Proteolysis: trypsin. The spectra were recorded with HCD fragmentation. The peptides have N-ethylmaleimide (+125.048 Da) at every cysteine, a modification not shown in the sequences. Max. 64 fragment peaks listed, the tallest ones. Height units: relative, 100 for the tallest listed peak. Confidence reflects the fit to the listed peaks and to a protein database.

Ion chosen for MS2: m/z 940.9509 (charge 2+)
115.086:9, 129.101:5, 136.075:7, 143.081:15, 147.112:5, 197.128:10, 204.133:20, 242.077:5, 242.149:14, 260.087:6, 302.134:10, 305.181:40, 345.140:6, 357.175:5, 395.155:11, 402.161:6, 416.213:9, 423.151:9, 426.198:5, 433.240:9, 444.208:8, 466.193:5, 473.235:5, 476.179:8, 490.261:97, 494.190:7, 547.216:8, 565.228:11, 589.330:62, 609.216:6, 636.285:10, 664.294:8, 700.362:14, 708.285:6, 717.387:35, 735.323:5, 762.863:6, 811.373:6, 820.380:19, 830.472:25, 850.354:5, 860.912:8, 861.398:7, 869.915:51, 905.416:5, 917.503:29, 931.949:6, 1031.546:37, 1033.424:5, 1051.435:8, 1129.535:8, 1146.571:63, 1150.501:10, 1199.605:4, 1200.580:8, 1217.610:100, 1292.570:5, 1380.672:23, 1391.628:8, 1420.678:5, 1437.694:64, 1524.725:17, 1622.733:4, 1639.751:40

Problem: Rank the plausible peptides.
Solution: {"AAVDSGYADNSLQVGQTGK": 0.99}

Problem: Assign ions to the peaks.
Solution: a2 = 115.086; y1-H2O = 129.101; imm. Y = 136.075; b2 = 143.081; y1 = 147.112; y2 = 204.133; DSG-H2O internal = 242.077; b3 = 242.149; DSG internal = 260.087; VDS internal = 302.134; y3 = 305.181; b4 = 357.175; y4-NH3 = 416.213; DSGY internal = 423.151; b5-H2O = 426.198; y4 = 433.240; b5 = 444.208; y5-NH3 = 473.235; y5 = 490.261; y6 = 589.330; b7 = 664.294; y7-NH3 = 700.362; y7 = 717.387; b8 = 735.323; y15++ = 762.863; y16-H2O++ = 811.373; y16++ = 820.380; y8 = 830.472; b9 = 850.354; y17-H2O++ = 860.912; y17-NH3++ = 861.398; y17++ = 869.915; y9 = 917.503; p-H2O++ = 931.949; y10 = 1031.546; b11-H2O = 1033.424; b11 = 1051.435; y11-NH3 = 1129.535; y11 = 1146.571; y12-H2O = 1199.605; y12-NH3 = 1200.580; y12 = 1217.610; b13 = 1292.570; y13 = 1380.672; y14-NH3 = 1420.678; y14 = 1437.694; y15 = 1524.725; y16-NH3 = 1622.733; y16 = 1639.751